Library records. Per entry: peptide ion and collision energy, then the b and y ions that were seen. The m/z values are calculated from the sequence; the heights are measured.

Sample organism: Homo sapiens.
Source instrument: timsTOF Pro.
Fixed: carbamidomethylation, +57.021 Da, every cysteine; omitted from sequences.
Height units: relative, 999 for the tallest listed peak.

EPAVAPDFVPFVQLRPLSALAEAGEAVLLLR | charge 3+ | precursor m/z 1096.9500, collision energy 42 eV
468.245 [723] = b5
926.462 [348] = b9
1060.134 [999] = y20++
1182.194 [703] = y22++
1231.728 [434] = y23++
1411.302 [250] = y26++
1412.811 [72] = y14
1446.821 [500] = y27++

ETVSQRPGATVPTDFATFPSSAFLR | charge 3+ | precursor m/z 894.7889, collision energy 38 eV
231.098 [657] = b2
330.166 [190] = b3
389.216 [342] = y7++
435.271 [248] = y3
462.751 [532] = y8++
506.309 [219] = y4
545.257 [29] = b5
548.793 [32] = y10++
563.796 [286] = b11++
593.341 [257] = y5
680.373 [228] = y6
701.358 [184] = b6
720.360 [263] = b14++
777.425 [999] = y7
778.891 [222] = y14++
793.894 [418] = b15++
798.410 [202] = b7
829.413 [254] = b16++
855.432 [394] = b8
879.936 [196] = b17++
924.494 [374] = y8
926.469 [269] = b9
991.505 [216] = y19++
1001.997 [257] = b19++
1025.542 [511] = y9
1027.517 [380] = b10
1069.555 [172] = y20++
1096.579 [169] = y10
1126.585 [324] = b11
1133.584 [280] = y21++
1177.100 [169] = y22++
1226.635 [245] = y23++
1243.647 [35] = y11
1324.686 [131] = b13
1358.674 [140] = y12
1459.722 [134] = y13
1556.774 [175] = y14

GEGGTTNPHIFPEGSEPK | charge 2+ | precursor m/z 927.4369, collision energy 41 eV
244.166 [999] = y2
373.208 [458] = y3
460.240 [458] = y4
517.262 [476] = y5
617.253 [476] = b7
714.305 [606] = b8
743.357 [511] = y7
851.364 [553] = b9
890.425 [500] = y8
964.448 [345] = b10
1003.509 [595] = y9
1111.517 [196] = b11

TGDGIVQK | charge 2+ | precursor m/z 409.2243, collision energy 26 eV
274.103 [457] = b3
275.171 [634] = y2
374.240 [948] = y3
444.209 [508] = b5
487.324 [588] = y4
544.345 [525] = y5
659.372 [342] = y6
716.394 [999] = y7

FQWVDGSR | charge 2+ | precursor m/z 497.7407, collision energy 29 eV
276.134 [116] = b2
319.172 [333] = y3
434.199 [184] = y4
462.214 [62] = b3
533.268 [514] = y5
561.282 [71] = b4
719.347 [999] = y6
847.406 [179] = y7

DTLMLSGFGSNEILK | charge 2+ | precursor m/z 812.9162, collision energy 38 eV
330.166 [517] = b3
461.206 [703] = b4
661.323 [606] = b6
703.398 [76] = y6
760.420 [689] = y7
865.412 [565] = b8
907.488 [400] = y8
964.510 [896] = y9
1051.542 [999] = y10
1164.626 [668] = y11
1408.750 [255] = y13

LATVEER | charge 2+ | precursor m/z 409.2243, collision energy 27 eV
304.162 [671] = y2
433.204 [657] = y3
532.273 [871] = y4
633.320 [999] = y5
704.357 [678] = y6

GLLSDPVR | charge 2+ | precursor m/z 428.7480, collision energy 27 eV
371.229 [657] = b4
371.240 [999] = y3
486.256 [457] = b5
486.267 [828] = y4
573.299 [752] = y5
686.383 [219] = y6

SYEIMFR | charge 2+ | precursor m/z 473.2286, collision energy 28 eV
251.103 [234] = b2
322.187 [297] = y2
380.145 [176] = b3
453.228 [359] = y3
566.312 [248] = y4
695.354 [999] = y5
858.418 [118] = y6

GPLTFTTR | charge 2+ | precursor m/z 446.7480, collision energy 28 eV
268.166 [461] = b3
369.213 [632] = b4
377.214 [180] = y3
524.283 [461] = y4
625.330 [893] = y5
738.414 [999] = y6